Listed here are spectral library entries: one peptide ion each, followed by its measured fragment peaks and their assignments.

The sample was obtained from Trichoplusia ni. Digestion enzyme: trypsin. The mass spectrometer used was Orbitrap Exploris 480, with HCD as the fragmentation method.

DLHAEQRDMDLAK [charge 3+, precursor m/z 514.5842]
129.102[75] y1-H2O
130.086[83] y1-NH3
147.113[100] y1
147.120[9]
169.097[16]
183.112[11]
187.108[17]
201.123[57] a2
209.103[16] int(HA)
215.103[22]
218.150[26] y2
246.181[35]
331.234[16] y3
366.178[22] b3
438.546[56] y11+++
492.201[54]
548.746[39] b9++
566.297[10]
584.262[13]
588.788[18] y10++
606.258[51] b10++
657.315[33] y11++
662.800[14] b11++
663.365[53]
702.417[16]
712.373[9]
712.875[10]
720.879[62]
738.341[10]
775.305[12]
820.407[10]
846.345[31]
959.423[15]
968.448[11]
981.481[10]
983.397[9]
1030.461[14]
1096.507[21]
1195.585[18]
1211.511[14] b10
Assignment confidence: high

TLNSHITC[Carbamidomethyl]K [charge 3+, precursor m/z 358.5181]
129.102[19] y1-H2O
130.086[10] y1-NH3
133.043[6] C(cam) immonium
142.123[6]
143.118[6]
147.113[14] y1
169.133[10]
174.087[7]
183.113[5]
187.144[100] a2
211.107[4]
215.139[7] b2
223.155[5]
225.097[7] int(SH)
228.134[5] int(LN)
262.085[5] int(TC[Carbamidomethyl])
303.120[4]
307.143[14] y2
321.131[4] int(NSH-H2O)
329.671[27] y5++
339.141[10] int(NSH)
363.173[5]
364.183[5] y6-H2O++
369.174[12]
373.186[17] y6++
404.178[4]
408.191[30] y3
412.688[5]
413.183[5]
421.201[7] y7-H2O++
421.695[16] y7-NH3++
430.208[28] y7++
452.225[9] int(LNSH)
478.237[5] y8-NH3++
486.750[11] y8++
521.275[26] y4
553.274[5] b5
658.334[15] y5
745.368[13] y6
859.411[7] y7
Assignment confidence: high